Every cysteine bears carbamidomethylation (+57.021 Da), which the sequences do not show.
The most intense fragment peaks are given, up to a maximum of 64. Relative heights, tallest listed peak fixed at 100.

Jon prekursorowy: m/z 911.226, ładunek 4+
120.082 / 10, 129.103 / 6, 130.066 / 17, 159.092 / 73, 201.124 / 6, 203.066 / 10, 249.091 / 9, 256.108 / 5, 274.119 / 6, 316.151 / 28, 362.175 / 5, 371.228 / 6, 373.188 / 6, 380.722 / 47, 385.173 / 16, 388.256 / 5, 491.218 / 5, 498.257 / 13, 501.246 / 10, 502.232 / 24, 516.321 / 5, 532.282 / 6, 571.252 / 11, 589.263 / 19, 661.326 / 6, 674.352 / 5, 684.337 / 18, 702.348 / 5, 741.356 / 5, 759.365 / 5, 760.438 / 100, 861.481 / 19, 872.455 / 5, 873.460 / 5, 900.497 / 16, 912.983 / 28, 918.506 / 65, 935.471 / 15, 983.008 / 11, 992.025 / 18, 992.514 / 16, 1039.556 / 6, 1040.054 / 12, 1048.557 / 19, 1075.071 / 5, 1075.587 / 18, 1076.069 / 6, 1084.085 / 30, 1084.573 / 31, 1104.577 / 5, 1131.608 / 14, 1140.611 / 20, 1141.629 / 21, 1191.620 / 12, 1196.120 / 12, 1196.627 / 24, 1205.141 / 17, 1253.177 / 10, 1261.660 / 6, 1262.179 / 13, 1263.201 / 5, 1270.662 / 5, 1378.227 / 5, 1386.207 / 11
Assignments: 388.256 y3+ +QLK; 516.321 y4+ +Q; 760.438 y6+ +PF; 380.722 y6++; 861.481 y7+ +T; 918.506 y8+ +G; 1104.577 y9+ +W; 1191.620 y10+ +S; 935.471 y15++; 992.025 y16++ +L; 1048.557 y17++ +I; 1084.085 y18++ +A; 1140.611 y19++ +L; 1205.141 y20++ +E; 1261.660 y21++ +I; 203.066 b2+ +SD; 316.151 b3+ +I; 502.232 b4+ +W; 589.263 b5+ +S; 702.348 b6+ +L; 759.365 b7+ +G; 872.455 b8+ +I; 129.103 y1-H2O+; 371.228 y3-NH3+; 900.497 y8-H2O+; 983.008 y16-H2O++; 1039.556 y17-H2O++; 1040.054 y17-NH3++; 1075.071 y18-H2O++; 1131.608 y19-H2O++; 1196.120 y20-H2O++; 1196.627 y20-NH3++; 1253.177 y21-NH3++; 571.252 b5-H2O+; 684.337 b6-H2O+; 741.356 b7-H2O+; 674.352 a6+; 201.124 internal SL; 249.091 internal TM[Oxidation]; 256.108 internal WS-H2O; 274.119 internal WS; 362.175 internal ITM[Oxidation]; 373.188 internal PFQ; 491.218 internal TM[Oxidation]IE; 501.246 internal PFQQ; 120.082 imm F; 159.092 imm W; 873.460 b8+ iso1
Proposed peptide: SDIWSLGITM[Oxidation]IELAILRFPYDSWGTPFQQLK
Match confidence: firm, 99%
Runners-up: n/a
Modified residues: oxidation on M10
Share of listed intensity explained: 78%
Bonds covered: 21 of 30
Protein's organism: Homo sapiens
Precursor neutral mass: 3640.875 Da
Order not fixed by the main ion series: S1-D2, T9-M10, R17-D21, P26-F27, Q29-K31

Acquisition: Species of origin: Homo sapiens. The protease here was trypsin. Fragmentation | HCD.